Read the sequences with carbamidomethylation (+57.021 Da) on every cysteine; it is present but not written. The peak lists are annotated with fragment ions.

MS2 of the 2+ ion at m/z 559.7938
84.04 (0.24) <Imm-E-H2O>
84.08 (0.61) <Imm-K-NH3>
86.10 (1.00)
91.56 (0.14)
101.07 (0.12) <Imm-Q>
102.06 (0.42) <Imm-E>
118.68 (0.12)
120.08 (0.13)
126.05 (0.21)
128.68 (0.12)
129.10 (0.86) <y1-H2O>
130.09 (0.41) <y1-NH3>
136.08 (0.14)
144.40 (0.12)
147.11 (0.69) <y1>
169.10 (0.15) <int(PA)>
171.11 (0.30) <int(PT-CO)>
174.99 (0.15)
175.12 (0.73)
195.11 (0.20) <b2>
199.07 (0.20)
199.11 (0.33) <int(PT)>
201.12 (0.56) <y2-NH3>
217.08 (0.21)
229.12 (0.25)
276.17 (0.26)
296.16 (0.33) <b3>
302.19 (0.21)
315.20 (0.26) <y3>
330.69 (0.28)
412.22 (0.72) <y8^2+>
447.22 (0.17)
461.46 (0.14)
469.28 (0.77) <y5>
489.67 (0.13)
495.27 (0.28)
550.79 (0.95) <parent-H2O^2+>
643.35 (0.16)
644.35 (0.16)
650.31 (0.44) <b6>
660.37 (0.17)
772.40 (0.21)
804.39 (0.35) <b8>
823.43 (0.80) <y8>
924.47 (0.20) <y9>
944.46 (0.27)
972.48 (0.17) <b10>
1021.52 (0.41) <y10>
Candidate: PPTPQEPGPAK - 99%
Mods: none | Precursor error: -3.3 ppm | Share of listed intensity explained: 63% | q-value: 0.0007 | Protein match: Myosin phosphatase Rho-interacting protein (MPRIP, Q6WCQ1) | Precursor neutral mass: 1117.573 Da | Termini: one end was not made by the enzyme

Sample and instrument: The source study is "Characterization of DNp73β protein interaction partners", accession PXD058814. The biological material was derived from Homo sapiens. Conditions of this sample: strain: Saos-2; material: cells; extract: co-immunoprecipitate. Proteins were digested with trypsin. MS/MS on Q Exactive HF, fragmentation by HCD.